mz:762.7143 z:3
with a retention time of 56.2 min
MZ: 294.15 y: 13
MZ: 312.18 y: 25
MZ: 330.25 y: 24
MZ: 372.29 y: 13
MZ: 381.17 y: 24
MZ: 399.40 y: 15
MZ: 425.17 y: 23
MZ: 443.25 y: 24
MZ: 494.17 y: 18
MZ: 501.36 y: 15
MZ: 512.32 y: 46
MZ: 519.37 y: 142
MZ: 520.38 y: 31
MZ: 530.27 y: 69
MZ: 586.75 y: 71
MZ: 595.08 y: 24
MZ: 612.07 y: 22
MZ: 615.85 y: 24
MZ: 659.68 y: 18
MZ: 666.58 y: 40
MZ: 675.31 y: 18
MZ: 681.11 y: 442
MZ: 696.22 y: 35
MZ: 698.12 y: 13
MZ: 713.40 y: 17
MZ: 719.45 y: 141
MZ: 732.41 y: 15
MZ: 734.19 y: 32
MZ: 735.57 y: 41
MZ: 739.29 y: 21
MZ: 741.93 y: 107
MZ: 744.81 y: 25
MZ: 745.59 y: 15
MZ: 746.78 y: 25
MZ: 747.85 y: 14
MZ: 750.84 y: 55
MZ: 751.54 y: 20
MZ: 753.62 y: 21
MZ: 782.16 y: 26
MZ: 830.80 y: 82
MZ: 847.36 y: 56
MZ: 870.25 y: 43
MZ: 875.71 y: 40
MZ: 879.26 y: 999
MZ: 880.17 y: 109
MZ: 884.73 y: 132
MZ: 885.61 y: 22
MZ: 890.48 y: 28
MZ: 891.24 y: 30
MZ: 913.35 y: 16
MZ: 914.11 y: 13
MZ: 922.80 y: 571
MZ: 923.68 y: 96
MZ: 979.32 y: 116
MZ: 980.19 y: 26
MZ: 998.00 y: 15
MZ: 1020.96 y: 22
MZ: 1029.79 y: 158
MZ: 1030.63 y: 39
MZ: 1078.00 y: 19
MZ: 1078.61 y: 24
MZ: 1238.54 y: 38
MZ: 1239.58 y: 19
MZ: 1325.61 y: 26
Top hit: MPTLSPPPQSLM(ox)KPMDFPQK
Certainty: 0.65
Lower-ranked matches: MPTLSPPPQSLMKPM(ox)DFPQK, 0.25
Too few site-determining ions to place the modification firmly.
Precursor neutral mass: 2285.121 Da
Matched peaks (first sequence):
| m/z | ion |
|---|---|
| 879.26 | y15^2 |
| 922.80 | y16^2 |
| 681.11 | y18-18^3 or y18-17^3 |
| 1029.79 | y18^2 |
| 519.37 | y4 |
| 719.45 | y19^3 |
| 884.73 | b16^2 |
| 979.32 | y17^2 |
| 830.80 | y14^2 |
| 530.27 | b5 |
| 512.32 | b5-18 |
| 520.38 | y4 iso1 |
| 782.16 | y13^2 |
| 312.18 | b3-18 |
| 330.25 | b3 |
| 443.25 | b4 |
| 425.17 | b4-18 |

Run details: Sample organism: Magallana gigas. Sample conditions: material: gill mitochondria. Enzymatic digestion was performed using trypsin. The data were collected using CID fragmentation. Fragment tolerance: 0.5 m/z.